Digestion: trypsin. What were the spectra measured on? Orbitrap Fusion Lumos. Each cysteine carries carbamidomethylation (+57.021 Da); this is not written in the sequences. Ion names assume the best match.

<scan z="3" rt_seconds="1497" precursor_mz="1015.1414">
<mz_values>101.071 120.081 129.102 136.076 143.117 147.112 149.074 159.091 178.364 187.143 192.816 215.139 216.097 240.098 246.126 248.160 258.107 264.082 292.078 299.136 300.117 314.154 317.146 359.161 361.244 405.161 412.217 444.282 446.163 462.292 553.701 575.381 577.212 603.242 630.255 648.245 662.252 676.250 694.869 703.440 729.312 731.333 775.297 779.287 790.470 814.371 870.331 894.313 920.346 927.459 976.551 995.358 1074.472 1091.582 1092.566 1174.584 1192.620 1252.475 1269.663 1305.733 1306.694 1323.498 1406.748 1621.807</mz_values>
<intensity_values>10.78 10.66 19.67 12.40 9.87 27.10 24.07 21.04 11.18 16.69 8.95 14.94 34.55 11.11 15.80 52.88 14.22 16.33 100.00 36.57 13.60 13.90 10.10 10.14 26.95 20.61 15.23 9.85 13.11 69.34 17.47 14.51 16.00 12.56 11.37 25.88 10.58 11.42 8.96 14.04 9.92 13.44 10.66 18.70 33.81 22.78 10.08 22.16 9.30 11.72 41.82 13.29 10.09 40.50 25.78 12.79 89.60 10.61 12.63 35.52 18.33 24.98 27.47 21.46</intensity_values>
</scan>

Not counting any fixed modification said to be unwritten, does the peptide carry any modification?
No modifications to list.

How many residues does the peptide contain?
27 residues.

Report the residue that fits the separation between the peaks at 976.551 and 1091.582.
A difference of 115.031 is observed; it matches aspartate (D), residue mass 115.027.

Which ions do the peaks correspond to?
y1 at 147.112 | y2 at 248.160 | y3 at 361.244 | y4 at 462.292 | y5 at 575.381 | y6 at 703.440 | y7 at 790.470 | y8 at 976.551 | y9 at 1091.582 | y10 at 1192.620 | y12 at 1406.748 | b2 at 292.078 | b3 at 405.161 | b5 at 577.212 | b6 at 648.245 | b7 at 779.287 | b8 at 894.313 | b9 at 995.358 | b11 at 1252.475 | b12 at 1323.498 | y1-18 at 129.102 | y4-18 at 444.282 | y12-18^2 at 694.869 | a2 at 264.082 | internal TL-28 at 187.143 | internal TL at 215.139 | internal SQ at 216.097 | internal EQ-18 at 240.098 | internal EQ at 258.107 | internal SQT-18 at 299.136 | internal SQT at 317.146 | imm. Q at 101.071 | imm. W at 159.091

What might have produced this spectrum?
MCIGDAMDTEQAVSQTLTDWSQITLTK
Est. probability: 0.99

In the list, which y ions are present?
y1, y2, y3, y4, y5, y6, y7, y8, y9, y10 and y12.